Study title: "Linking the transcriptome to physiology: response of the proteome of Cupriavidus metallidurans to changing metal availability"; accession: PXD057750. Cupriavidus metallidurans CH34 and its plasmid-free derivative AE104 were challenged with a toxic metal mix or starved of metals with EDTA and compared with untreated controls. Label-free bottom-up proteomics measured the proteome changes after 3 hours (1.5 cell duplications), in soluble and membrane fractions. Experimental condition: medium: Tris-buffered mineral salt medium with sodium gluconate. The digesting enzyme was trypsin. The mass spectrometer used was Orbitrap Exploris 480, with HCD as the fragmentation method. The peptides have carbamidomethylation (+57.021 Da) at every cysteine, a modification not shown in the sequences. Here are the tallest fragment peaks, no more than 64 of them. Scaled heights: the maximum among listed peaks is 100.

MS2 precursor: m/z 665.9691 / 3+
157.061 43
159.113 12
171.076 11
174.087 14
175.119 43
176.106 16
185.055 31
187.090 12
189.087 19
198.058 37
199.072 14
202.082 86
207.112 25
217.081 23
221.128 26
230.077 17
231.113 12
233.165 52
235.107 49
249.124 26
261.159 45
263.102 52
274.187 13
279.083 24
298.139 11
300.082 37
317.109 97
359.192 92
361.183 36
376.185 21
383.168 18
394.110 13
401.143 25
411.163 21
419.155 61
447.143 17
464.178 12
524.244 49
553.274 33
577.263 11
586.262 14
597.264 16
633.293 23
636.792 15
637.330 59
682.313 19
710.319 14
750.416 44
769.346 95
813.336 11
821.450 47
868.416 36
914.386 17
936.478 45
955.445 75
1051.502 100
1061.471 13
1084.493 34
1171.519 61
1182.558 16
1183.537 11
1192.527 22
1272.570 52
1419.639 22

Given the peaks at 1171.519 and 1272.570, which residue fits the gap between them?
The difference is 101.051, which corresponds to threonine (T), residue mass 101.048.

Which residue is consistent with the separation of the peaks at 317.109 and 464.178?
The peaks are 147.069 apart, matching phenylalanine (F) with residue mass 147.068.

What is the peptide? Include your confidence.
1. SNDFLFTSESVSEGHPDK | 99%

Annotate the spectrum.
171.076 -> int(TS-H2O), 174.087 -> a(2), 185.055 -> b(2)-NH3, 189.087 -> int(TS), 199.072 -> int(SE-H2O), 202.082 -> b(2), 217.081 -> int(SE), 221.128 -> int(FT-CO), 230.077 -> int(ND), 231.113 -> int(FT-H2O), 233.165 -> int(FL-CO), 235.107 -> int(DF-CO), 249.124 -> int(FT), 261.159 -> int(FL), 263.102 -> int(DF), 300.082 -> b(3)-NH3, 317.109 -> b(3), 359.192 -> y(3), 376.185 -> int(DFL), 411.163 -> int(SEGH), 447.143 -> b(4)-NH3, 464.178 -> b(4), 553.274 -> y(5), 577.263 -> b(5), 586.262 -> y(11) 2+, 636.792 -> y(12) 2+, 682.313 -> y(6), 710.319 -> y(13) 2+, 769.346 -> y(7), 868.416 -> y(8), 955.445 -> y(9), 1084.493 -> y(10), 1171.519 -> y(11), 1272.570 -> y(12), 1419.639 -> y(13)